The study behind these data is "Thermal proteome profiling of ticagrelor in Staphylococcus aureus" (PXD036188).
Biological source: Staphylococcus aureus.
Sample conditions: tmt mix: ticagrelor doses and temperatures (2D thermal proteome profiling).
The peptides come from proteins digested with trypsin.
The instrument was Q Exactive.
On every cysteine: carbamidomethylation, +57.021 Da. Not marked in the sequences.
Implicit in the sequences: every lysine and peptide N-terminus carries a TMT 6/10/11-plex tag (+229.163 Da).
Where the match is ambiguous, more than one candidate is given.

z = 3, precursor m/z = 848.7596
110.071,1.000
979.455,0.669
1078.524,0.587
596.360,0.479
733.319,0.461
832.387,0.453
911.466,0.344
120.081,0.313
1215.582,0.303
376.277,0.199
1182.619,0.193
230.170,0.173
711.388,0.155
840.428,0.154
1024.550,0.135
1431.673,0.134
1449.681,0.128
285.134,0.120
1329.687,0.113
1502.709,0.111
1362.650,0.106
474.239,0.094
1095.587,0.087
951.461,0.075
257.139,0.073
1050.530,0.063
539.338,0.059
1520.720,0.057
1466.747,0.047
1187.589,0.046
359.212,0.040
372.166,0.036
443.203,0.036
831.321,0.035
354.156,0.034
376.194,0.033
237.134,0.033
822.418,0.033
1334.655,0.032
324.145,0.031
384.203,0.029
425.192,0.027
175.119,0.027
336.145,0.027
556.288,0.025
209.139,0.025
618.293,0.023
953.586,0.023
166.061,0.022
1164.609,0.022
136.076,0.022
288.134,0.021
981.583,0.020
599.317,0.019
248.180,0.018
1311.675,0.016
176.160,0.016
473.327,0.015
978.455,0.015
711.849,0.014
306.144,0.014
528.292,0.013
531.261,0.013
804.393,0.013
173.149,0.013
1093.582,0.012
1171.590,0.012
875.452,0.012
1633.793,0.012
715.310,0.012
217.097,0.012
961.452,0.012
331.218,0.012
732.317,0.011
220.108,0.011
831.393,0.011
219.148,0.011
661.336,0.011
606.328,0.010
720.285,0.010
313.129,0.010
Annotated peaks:
376.277,y1 +K
539.338,y2 +Y
596.360,y3 +G
711.388,y4 +D
840.428,y5 +E
911.466,y6 +A
1024.550,y7 +I
1095.587,y8 +A
1182.619,y9 +S
1329.687,y10 +F
1466.747,y11 +H
359.212,b1 +E
474.239,b2 +D
531.261,b3 +G
618.293,b4 +S
733.319,b5 +D
832.387,b6 +V
979.455,b7 +F
1078.524,b8 +V
1215.582,b9 +H
1362.650,b10 +F
1449.681,b11 +S
1520.720,b12 +A
1633.793,b13 +I
822.418,y5-H2O
1164.609,y9-H2O
1311.675,y10-H2O
715.310,b5-H2O
961.452,b7-H2O
1431.673,b11-H2O
1502.709,b12-H2O
331.218,a1
804.393,a6
951.461,a7
1050.530,a8
1187.589,a9
1334.655,a10
209.139,int. VH-CO
237.134,int. VH
257.139,int. HF-CO
285.134,int. HF
288.134,int. FSA-H2O
306.144,int. FSA
354.156,int. HFS-H2O
372.166,int. HFS
384.203,int. FVH
443.203,int. HFSA
110.071,imm H
120.081,imm F
136.076,imm Y
230.170,cleaved tag
Sequences that fit: {"EDGSDVFVHFSAIAEDGYK": "99%"}
Modifications: only the fixed ones
Elemental formula: C109[13C]8H172N24[15N]2O37
Explained intensity: 93%
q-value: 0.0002
Precursor neutral mass: 2543.257 Da